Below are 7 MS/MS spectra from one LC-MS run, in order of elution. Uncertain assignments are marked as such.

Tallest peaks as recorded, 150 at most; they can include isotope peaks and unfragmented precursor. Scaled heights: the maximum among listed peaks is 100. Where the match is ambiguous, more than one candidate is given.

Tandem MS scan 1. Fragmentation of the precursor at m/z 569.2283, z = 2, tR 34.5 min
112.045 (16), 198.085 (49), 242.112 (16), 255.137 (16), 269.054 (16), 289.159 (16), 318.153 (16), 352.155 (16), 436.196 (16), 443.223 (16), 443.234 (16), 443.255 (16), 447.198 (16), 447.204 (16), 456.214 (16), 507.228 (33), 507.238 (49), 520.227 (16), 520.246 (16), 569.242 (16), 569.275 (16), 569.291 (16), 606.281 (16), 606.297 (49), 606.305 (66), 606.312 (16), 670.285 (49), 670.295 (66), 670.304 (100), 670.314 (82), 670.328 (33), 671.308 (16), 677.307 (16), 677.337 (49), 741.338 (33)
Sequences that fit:
- AGS(ph)TAYAM(ox)GGR (prob. 0.80)
- AGST(ph)AYAM(ox)GGR (prob. 0.20)
The site of the modification is ambiguous.
Labelled peaks under the best match: y3 +GGR = 289.159 | y4 +M(ox) = 436.196 | y5 +A = 507.238 | y6 +Y = 670.295 | y7 +A = 741.338 | y5-CH4SO = 443.234 | y6-CH4SO = 606.297 | y7-CH4SO = 677.337 | y9-H3PO4 2+ = 456.214 | b3-H3PO4 = 198.085 | precursor-H3PO4 2+ = 520.227

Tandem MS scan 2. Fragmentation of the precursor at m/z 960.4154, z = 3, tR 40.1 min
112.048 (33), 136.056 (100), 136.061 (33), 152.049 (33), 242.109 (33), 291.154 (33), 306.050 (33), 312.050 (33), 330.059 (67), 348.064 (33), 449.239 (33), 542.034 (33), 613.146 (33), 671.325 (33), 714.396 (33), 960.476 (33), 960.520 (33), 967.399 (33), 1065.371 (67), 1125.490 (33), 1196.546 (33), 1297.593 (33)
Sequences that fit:
- LPGSSSAAAGNNGNGAASTASAGSM(ox)S(ph)GTTGSGK (prob. 0.30)
- LPGSSSAAAGNNGNGAASTASAGS(ph)M(ox)SGTTGSGK (prob. 0.20)
- anything else (prob. 0.50)
The site of the modification is ambiguous.
Labelled peaks under the best match: y5 = 449.239 | y11 = 1065.371 | b8 = 671.325 | y11-H3PO4 = 967.399 | y13-H3PO4 = 1125.490 | y15-H3PO4 = 1297.593

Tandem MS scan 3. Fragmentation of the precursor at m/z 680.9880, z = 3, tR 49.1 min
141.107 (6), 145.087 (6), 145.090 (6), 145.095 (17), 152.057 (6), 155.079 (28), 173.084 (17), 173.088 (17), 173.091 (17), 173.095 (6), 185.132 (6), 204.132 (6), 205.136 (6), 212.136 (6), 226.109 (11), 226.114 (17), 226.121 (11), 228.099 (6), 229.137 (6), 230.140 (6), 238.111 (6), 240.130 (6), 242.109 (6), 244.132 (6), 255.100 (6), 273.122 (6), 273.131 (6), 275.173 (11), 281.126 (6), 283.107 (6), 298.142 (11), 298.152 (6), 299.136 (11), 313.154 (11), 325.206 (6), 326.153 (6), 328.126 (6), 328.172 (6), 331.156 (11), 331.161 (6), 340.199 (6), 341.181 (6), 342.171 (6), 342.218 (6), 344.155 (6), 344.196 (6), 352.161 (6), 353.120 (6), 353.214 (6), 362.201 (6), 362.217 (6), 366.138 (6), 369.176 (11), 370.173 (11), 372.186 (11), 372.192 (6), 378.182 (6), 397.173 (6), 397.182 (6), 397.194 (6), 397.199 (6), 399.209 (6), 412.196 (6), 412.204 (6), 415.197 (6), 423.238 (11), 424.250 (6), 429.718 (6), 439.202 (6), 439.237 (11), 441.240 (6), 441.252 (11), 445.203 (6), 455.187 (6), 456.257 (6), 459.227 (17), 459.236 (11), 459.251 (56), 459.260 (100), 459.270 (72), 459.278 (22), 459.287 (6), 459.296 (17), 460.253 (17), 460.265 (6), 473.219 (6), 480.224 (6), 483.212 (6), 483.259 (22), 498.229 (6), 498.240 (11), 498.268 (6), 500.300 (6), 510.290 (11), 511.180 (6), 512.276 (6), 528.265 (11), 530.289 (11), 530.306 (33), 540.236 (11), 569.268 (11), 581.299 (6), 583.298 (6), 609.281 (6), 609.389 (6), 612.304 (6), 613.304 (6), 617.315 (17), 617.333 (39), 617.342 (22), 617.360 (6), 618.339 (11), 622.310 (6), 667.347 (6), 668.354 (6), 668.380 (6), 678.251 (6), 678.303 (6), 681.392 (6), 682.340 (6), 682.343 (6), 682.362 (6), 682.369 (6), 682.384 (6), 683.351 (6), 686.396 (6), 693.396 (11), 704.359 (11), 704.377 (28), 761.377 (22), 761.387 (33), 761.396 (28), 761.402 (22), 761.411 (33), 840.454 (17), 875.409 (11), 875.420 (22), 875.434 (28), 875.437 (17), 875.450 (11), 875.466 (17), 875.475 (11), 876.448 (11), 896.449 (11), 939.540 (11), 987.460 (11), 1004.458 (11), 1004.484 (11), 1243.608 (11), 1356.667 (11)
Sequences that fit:
- ATASGGAALAS(ph)VENGSSAPSAGK (prob. 0.98)
Labelled peaks: y2 +GK = 204.132 | y3 +A = 275.173 | y4 +S = 362.201 | y5 +P = 459.260 | y6 +A = 530.289 | y7 +S = 617.333 | y8 +S = 704.359 | y9 +G = 761.377 | y10 +N = 875.420 | y11 +E = 1004.458 | b2 +AT = 173.091 | b3 +A = 244.132 | b4 +S = 331.161 | b6 +GG = 445.203 | y4-H2O = 344.196 | y5-H2O = 441.252 | y6-H2O = 512.276 | y9-H2O 2+ = 372.186 | y14-H3PO4 = 1243.608 | y14-H3PO4 2+ = 622.310 | y15-H3PO4 = 1356.667 | b2-H2O = 155.079 | b3-H2O = 226.121 | b4-H2O = 313.154 | b5-H2O = 370.173 | b7-H2O = 498.240 | b8-H2O = 569.268 | a2 = 145.095 | y7 iso1 = 618.339

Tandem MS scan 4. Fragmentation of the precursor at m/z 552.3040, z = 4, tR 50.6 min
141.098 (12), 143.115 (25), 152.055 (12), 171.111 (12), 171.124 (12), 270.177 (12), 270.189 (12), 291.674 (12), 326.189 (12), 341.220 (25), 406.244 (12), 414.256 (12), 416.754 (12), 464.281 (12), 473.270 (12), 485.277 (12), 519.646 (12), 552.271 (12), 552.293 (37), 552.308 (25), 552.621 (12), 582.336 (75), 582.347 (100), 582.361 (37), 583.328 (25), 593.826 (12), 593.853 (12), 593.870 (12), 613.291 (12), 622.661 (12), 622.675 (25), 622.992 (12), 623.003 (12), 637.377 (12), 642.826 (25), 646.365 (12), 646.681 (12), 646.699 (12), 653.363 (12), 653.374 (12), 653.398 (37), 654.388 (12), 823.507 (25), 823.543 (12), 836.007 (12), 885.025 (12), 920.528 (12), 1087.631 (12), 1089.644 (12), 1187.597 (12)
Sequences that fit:
- VAVAPPSRPGS(ph)GKVAVAPAAPAR (prob. 0.45)
- VAVAPPS(ph)RPGSGKVAVAPAAPAR (prob. 0.45)
The site of the modification is ambiguous.
Labelled peaks under the best match: y5 = 485.277 | y6 +P = 582.336 | y6 2+ = 291.674 | y7 +A = 653.374 | y19 3+ = 622.661 | b2 +VA = 171.111 | b3 +V = 270.177 | b4 +A = 341.220 | b13 2+ = 642.826 | y19 3+ iso1 = 622.992

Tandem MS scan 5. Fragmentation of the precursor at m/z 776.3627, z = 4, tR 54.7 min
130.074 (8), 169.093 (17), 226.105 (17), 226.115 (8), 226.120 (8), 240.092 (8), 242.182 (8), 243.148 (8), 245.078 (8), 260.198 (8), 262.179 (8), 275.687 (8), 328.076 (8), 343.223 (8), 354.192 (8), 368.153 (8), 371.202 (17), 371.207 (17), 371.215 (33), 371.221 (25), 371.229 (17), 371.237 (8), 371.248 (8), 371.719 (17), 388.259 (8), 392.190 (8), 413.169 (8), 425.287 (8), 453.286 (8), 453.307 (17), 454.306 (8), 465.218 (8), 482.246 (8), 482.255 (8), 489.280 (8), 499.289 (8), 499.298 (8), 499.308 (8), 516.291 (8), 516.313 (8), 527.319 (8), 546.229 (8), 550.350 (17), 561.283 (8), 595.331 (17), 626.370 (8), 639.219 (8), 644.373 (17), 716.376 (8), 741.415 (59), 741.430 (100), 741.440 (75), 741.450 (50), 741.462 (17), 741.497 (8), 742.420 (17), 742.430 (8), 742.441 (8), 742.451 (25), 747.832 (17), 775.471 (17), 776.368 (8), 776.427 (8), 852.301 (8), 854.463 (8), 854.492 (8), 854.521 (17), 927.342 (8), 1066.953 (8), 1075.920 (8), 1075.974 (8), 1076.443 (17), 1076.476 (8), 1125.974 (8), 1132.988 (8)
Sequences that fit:
- KRPAPPAGSDDDDGDLS(ph)DDDELPQQQLK (prob. 0.85)
- anything else (prob. 0.15)
Labelled peaks: y2 +LK = 260.198 | y3 +Q = 388.259 | y4 +Q = 516.313 | y5 +Q = 644.373 | y6 +P = 741.430 | y6 2+ = 371.215 | y7 +L = 854.521 | b4 = 453.286 | b5 +P = 550.350 | b15 2+ = 747.832 | y3-NH3 = 371.229 | y4-NH3 = 499.289 | b21-H3PO4 2+ = 1075.920 | int(PAG) = 226.120

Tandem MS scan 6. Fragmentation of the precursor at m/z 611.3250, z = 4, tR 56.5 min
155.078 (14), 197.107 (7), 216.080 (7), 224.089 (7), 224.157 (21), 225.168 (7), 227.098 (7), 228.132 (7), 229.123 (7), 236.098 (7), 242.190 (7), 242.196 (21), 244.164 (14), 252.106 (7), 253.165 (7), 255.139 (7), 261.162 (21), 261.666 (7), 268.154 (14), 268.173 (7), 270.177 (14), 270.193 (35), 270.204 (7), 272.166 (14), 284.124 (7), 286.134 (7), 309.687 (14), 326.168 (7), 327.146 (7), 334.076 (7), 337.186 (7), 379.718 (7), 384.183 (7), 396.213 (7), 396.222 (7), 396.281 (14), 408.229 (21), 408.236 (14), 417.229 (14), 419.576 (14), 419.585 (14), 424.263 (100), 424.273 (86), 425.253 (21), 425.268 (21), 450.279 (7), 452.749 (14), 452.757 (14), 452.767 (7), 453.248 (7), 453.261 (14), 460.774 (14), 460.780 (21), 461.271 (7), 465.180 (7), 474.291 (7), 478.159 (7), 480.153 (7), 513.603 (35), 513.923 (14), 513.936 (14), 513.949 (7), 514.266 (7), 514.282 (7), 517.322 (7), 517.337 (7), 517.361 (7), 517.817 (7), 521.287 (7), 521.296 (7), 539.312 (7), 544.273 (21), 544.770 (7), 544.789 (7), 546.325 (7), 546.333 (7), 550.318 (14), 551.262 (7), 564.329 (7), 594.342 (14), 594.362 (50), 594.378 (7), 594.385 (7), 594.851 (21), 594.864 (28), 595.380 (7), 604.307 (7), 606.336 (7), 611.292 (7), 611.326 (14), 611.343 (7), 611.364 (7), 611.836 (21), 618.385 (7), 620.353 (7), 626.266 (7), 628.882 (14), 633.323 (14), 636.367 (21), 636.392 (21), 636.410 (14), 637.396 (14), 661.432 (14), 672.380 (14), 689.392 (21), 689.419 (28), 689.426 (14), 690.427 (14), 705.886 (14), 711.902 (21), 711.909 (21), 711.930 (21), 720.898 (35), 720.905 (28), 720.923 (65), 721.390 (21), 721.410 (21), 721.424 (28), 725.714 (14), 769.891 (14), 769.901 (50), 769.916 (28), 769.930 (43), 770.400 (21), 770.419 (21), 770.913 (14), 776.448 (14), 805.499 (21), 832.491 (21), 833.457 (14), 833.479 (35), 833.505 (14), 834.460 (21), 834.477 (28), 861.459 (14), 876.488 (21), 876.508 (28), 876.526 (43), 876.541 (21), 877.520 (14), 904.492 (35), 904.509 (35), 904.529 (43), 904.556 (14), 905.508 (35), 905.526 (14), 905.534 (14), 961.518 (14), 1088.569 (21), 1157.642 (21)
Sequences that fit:
- RIPGPPASGAPSS(ph)PGLAGRPPVAPR (prob. 0.90)
- RIPGPPASGAPS(ph)SPGLAGRPPVAPR (prob. 0.10)
The site of the modification is ambiguous.
Labelled peaks under the best match: y2 +PR = 272.166 | y6 = 636.392 | y8 2+ +GR = 425.253 | y9 2+ +A = 460.774 | y10 2+ +L = 517.322 | y12 2+ +PG = 594.362 | y15 2+ +PSS(ph) = 769.891 | y15 3+ = 513.603 | b2 +RI = 270.193 | b4 +PG = 424.263 | b5 2+ +P = 261.162 | b6 2+ +P = 309.687 | b7 +A = 689.419 | b8 +S = 776.448 | b9 +G = 833.457 | b9 2+ = 417.229 | b10 +A = 904.492 | b10 2+ = 452.757 | b12 +PS = 1088.569 | b12 2+ = 544.789 | y2-NH3 = 255.139 | y8-NH3 = 832.491 | y15-H3PO4 2+ = 720.905 | b2-NH3 = 253.165 | b7-NH3 = 672.380 | b8-H2O 2+ = 379.718 | b9-H2O 2+ = 408.229 | a2 = 242.196 | precursor 4+ = 611.326 | int(PASGA) = 384.183 | int(PGLAG) = 396.222 | int(GRPP) = 408.236 | int(RPPV) = 450.279 | b5 2+ iso1 = 261.666 | b4 iso1 = 425.268 | b10 2+ iso1 = 453.261 | y9 2+ iso1 = 461.271 | y15 3+ iso1 = 513.936 | y15 3+ iso2 = 514.266 | y6 iso1 = 637.396 | b7 iso1 = 690.427 | y15-H3PO4 2+ iso1 = 721.410

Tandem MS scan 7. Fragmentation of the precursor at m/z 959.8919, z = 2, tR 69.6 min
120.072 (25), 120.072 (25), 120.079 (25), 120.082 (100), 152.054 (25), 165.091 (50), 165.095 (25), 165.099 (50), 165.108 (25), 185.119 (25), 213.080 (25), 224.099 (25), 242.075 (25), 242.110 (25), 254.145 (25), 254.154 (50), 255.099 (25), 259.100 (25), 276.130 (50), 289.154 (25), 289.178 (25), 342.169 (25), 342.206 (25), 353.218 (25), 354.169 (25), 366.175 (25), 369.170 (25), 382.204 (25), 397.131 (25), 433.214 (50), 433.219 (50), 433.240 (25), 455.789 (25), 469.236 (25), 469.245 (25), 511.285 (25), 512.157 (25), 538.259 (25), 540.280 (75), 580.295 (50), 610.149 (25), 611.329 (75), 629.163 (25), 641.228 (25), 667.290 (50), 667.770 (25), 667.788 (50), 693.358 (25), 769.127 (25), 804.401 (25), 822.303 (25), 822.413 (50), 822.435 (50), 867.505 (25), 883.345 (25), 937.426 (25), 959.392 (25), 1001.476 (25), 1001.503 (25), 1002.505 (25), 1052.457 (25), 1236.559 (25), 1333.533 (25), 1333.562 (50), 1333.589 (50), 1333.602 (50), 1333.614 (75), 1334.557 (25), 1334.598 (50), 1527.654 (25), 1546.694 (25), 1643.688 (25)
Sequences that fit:
- FQPDPDS(ph)DDELFGSGGR (prob. 0.90)
Labelled peaks: y3 +GGR = 289.154 | y5 +GS = 433.214 | y7 +LF = 693.358 | y8 +E = 822.413 | y9 +D = 937.426 | y10 +D = 1052.457 | y15 2+ = 822.303 | b2 +FQ = 276.130 | y8-H2O = 804.401 | y13-H3PO4 = 1333.562 | y13-H3PO4 2+ = 667.290 | b2-NH3 = 259.100 | Imm-F = 120.082 | y13-H3PO4 2+ iso1 = 667.788

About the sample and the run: The analysed material came from Chlamydomonas reinhardtii. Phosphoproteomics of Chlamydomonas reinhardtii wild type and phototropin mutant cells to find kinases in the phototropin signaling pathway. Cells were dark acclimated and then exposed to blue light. Peptides were produced with trypsin as the protease. The instrument in this experiment was TripleTOF 5600.